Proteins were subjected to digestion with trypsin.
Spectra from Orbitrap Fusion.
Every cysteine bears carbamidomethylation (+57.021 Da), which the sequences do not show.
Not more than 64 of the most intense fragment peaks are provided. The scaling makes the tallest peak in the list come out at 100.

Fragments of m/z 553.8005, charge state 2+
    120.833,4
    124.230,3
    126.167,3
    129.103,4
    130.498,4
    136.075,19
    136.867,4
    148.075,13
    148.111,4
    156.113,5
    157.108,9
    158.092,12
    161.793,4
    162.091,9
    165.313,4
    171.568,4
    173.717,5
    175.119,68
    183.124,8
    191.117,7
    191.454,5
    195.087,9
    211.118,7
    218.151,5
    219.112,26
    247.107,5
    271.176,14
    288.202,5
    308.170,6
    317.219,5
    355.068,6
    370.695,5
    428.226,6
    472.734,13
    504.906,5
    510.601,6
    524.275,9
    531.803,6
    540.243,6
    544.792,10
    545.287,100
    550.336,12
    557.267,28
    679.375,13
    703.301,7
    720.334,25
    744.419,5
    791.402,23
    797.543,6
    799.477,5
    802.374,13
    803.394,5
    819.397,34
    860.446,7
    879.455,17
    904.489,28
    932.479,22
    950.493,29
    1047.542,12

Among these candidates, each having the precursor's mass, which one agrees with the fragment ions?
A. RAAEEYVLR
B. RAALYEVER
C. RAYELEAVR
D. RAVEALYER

Choice A, RAAEEYVLR. Per candidate, the matched b and y ions number 11 for A, 4 for B, 4 for C and 4 for D.

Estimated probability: 99%
Assigned peaks: 136.08 is Y immonium | 157.11 is y1-H2O | 158.09 is y1-NH3 | 175.12 is y1 | 211.12 is b2-NH3 | 271.18 is y2-NH3 | 288.20 is y2 | 428.23 is b4 | 540.24 is b5-NH3 | 544.79 is prec-H2O²⁺ | 545.29 is prec-NH3²⁺ | 550.34 is y4 | 557.27 is b5 | 679.38 is y5 | 703.30 is b6-NH3 | 720.33 is b6 | 791.40 is a7 | 802.37 is b7-NH3 | 819.40 is b7 | 879.46 is y7 | 904.49 is a8 | 932.48 is b8 | 950.49 is y8